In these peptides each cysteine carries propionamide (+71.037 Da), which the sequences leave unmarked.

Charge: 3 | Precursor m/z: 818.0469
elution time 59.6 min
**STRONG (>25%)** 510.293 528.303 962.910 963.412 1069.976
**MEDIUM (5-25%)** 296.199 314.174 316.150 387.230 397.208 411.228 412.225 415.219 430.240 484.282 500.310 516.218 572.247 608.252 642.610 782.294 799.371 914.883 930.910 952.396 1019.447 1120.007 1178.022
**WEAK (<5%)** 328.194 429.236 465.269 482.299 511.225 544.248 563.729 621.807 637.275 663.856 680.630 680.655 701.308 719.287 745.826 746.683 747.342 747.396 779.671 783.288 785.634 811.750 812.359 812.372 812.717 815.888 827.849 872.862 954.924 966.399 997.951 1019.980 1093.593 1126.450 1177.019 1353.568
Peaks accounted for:
b3: 314.174
internal DVT: 316.150
b4-H2O: 397.208
b4: 415.219
internal DVTL: 429.236
a5: 500.310
b5-H2O: 510.293
b5: 528.303
y5-CH4SO: 544.248
y9^2: 563.729
internal PSSYH: 572.247
y5: 608.252
y13^2: 745.826
y6: 782.294
parent-NH3^3: 812.359
y17-CH4SO^2: 930.910
y8: 952.396
y17^2: 962.910
y17^2 isotope: 963.412
y18^2: 1019.447
y19^2: 1069.976
y9: 1126.450
y21^2: 1177.019
y12: 1353.568
Proposed sequence: VDVTLPSSYHGAVCGLCGNM[Oxidation]DR [90%]
PTMs: oxidation on M20
Molecular formula: C101H162N30O35S3
Theoretical neutral mass: 2451.0981 Da
Bond coverage: 10 of 21
Source protein: IgGFc-binding protein (FCGBP, Q9Y6R7)
Protein's organism: Homo sapiens

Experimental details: The sample was prepared from Homo sapiens. Protease for the digest: trypsin. The data come from timsTOF Pro.